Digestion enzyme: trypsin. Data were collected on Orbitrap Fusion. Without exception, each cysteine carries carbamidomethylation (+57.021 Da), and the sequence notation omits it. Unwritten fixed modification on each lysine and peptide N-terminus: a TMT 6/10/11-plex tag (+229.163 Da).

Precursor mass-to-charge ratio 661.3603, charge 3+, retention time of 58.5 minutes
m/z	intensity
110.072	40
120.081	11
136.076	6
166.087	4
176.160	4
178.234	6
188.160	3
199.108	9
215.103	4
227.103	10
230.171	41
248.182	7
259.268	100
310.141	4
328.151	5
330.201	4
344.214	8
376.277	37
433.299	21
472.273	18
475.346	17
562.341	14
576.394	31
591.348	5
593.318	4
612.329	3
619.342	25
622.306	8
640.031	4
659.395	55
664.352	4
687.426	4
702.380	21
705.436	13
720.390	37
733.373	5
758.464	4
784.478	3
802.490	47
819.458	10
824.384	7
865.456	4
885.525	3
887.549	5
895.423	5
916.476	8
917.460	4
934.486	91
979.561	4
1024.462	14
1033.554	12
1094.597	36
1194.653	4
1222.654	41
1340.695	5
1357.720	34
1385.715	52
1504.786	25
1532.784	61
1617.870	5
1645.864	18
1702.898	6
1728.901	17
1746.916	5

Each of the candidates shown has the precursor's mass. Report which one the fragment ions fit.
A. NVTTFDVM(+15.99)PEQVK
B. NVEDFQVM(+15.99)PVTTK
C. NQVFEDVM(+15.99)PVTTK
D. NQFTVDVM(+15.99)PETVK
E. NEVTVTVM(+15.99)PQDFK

D - NQFTVDVM(+15.99)PETVK. Number of matched b and y ions: 3 for A, 2 for B, 3 for C, 12 for D and 2 for E.

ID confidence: 0.99
Annotated peaks: 120.081 [immonium F], 230.171 [tag ion], 310.141 [internal-PET-18], 328.151 [internal-PET], 344.214 [b1], 376.277 [y1], 472.273 [b2], 475.346 [y2], 576.394 [y3], 591.348 [a3], 619.342 [b3], 640.031 [precursor-64^3], 687.426 [y4-18], 702.380 [b4-18], 705.436 [y4], 720.390 [b4], 784.478 [y5-18], 802.490 [y5], 819.458 [b5], 885.525 [y6-64], 916.476 [b6-18], 917.460 [b6-17], 934.486 [b6], 1033.554 [b7]